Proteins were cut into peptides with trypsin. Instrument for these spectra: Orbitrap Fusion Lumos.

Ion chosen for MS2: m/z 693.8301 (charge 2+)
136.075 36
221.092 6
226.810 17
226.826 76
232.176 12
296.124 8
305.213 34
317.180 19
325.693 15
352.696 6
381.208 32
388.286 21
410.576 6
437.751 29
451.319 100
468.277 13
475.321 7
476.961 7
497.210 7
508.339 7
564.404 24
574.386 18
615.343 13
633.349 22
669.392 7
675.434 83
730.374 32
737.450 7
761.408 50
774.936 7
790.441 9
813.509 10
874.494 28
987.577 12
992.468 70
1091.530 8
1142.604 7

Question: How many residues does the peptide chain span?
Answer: 9 amino acid residues.

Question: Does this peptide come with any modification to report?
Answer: Modified: yes (a TMTpro tag on the N-terminus).

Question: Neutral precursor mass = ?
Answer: First m/z − 1.00728, then × 2: 1385.646 Da.

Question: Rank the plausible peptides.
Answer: (+304.21)-YFDFDVYGG (near certain)

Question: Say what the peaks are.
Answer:
  136.075 imm. Y
  296.124 y3
  305.213 intact tag
  468.277 b1
  615.343 b2
  730.374 b3
  992.468 b5
  1091.530 b6